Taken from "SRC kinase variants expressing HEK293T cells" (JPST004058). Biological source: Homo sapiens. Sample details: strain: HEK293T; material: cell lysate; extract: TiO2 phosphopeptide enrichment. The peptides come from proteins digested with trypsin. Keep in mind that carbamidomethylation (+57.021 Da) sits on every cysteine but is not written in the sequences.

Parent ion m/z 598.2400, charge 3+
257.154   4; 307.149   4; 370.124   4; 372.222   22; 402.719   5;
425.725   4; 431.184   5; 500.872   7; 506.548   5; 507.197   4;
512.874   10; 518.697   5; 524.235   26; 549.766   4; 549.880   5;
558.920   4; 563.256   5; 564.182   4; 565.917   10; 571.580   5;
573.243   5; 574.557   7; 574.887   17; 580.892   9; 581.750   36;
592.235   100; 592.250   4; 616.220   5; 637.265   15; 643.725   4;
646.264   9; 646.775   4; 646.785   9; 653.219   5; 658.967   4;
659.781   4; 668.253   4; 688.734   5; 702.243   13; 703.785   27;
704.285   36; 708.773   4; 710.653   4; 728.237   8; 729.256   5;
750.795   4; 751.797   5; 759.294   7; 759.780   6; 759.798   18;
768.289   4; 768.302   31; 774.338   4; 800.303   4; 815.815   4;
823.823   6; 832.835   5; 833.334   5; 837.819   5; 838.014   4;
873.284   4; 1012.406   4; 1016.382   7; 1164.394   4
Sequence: QEEDEDY(ph)REFPQK
Confidence: 99%
Elemental formula: C73H106N19O32P | Monoisotopic mass: 1791.6989 Da | Intensity explained: 64% | Bond coverage: 9 of 12 | Protein's organism: Homo sapiens | Stretches of unproven order: R8-F10, Q12-K13
Fragment annotation:
257.154   4 [?]; 307.149   4 [?]; 370.124   4 [b3-NH3+]; 372.222   22 [y3+]; 402.719   5 [y6++];
425.725   4 [?]; 431.184   5 [?]; 500.872   7 [?]; 506.548   5 [?]; 507.197   4 [?];
512.874   10 [?]; 518.697   5 [?]; 524.235   26 [y7++]; 549.766   4 [?]; 549.880   5 [?];
558.920   4 [?]; 563.256   5 [?]; 564.182   4 [b8-H2O++]; 565.917   10 [?]; 571.580   5 [?];
573.243   5 [y8-NH3++]; 574.557   7 [?]; 574.887   17 [?]; 580.892   9 [?]; 581.750   36 [y8++];
592.235   100 [p-H2O+++]; 592.250   4 [?]; 616.220   5 [?]; 637.265   15 [y9-H2O++]; 643.725   4 [?];
646.264   9 [y9++]; 646.775   4 [?]; 646.785   9 [?]; 653.219   5 [?]; 658.967   4 [?];
659.781   4 [?]; 668.253   4 [?]; 688.734   5 [?]; 702.243   13 [b10-H2O++]; 703.785   27 [y10++];
704.285   36 [y10++ isotope]; 708.773   4 [?]; 710.653   4 [?]; 728.237   8 [b6-H2O+]; 729.256   5 [?];
750.795   4 [?]; 751.797   5 [?]; 759.294   7 [y11-H2O++]; 759.780   6 [b11++]; 759.798   18 [y11-NH3++];
768.289   4 [?]; 768.302   31 [y11++]; 774.338   4 [?]; 800.303   4 [?]; 815.815   4 [?];
823.823   6 [y12-H2O++]; 832.835   5 [y12++]; 833.334   5 [y12++ isotope]; 837.819   5 [?]; 838.014   4 [?];
873.284   4 [?]; 1012.406   4 [?]; 1016.382   7 [?]; 1164.394   4 [?]